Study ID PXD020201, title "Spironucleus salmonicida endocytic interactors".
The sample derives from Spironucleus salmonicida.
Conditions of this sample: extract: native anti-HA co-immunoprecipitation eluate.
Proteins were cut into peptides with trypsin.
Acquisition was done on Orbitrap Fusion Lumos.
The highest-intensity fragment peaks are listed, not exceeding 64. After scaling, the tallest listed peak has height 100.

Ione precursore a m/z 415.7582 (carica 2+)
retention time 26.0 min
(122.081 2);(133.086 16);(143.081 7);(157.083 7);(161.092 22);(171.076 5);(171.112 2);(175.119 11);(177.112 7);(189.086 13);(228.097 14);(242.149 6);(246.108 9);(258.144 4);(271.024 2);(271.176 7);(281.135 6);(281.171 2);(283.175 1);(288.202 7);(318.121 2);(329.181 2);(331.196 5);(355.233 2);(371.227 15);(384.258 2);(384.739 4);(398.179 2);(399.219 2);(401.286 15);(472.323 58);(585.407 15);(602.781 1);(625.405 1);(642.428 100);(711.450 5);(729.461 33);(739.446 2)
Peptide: TSGLALLR 99%
Monoisotopic mass: 829.5022 Da
Matched intensity: 80%
Bonds covered: 7 of 7
Precursor neutral mass: 829.502 Da
Residues whose order the peaks leave open: none
Peak identities: 161.092 = a2, 171.076 = b2-H2O, 171.112 = internal-GL, 175.119 = y1, 189.086 = b2, 228.097 = b3-H2O, 242.149 = internal-GLA, 246.108 = b3, 258.144 = internal-SGL, 271.176 = y2-NH3, 288.202 = y2, 329.181 = internal-SGLA, 355.233 = internal-GLAL, 384.258 = y3-NH3, 401.286 = y3, 472.323 = y4, 585.407 = y5, 625.405 = y6-NH3, 642.428 = y6, 711.450 = y7-H2O, 729.461 = y7